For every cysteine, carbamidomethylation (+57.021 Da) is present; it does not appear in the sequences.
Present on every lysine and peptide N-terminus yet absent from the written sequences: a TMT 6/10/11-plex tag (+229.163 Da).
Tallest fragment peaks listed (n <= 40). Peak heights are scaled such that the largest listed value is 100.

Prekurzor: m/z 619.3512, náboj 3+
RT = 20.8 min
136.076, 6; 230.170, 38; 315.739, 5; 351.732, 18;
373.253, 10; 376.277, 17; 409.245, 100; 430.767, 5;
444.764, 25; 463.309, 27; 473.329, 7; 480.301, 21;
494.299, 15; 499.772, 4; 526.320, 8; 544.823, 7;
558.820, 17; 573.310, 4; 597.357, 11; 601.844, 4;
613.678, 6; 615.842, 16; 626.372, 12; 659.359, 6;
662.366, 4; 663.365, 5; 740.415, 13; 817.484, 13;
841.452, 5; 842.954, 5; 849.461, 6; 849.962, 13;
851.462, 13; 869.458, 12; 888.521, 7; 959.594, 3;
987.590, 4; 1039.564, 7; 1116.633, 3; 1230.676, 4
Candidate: KDDAVENYSK
ID confidence: confident
Molecular formula: C73[13C]12H137N16[15N]3O26
Calculated monoisotopic mass: 1855.0296 Da
Bonds covered: 8 of 9
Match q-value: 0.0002
From protein: Spermatid perinuclear RNA-binding protein (Strbp, Q9JKU6)
Position in protein: 66-75
Precursor neutral mass: 1855.032 Da
Ions assigned: 136.076 imm Y, 230.170 whole tag, 351.732 b2(2+), 376.277 y1, 409.245 b3(2+), 444.764 b4(2+), 463.309 y2, 494.299 b5(2+), 558.820 b6(2+), 613.678 p-NH3(3+), 615.842 b7(2+), 626.372 y3, 740.415 y4, 817.484 b3, 869.458 y5, 888.521 b4, 959.594 a5, 987.590 b5, 1039.564 y7, 1116.633 b6, 1230.676 b7

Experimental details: In terms of species, the sample is from Rattus norvegicus. enzyme=trypsin. Mass spectrometer Orbitrap Fusion, fragmentation HCD.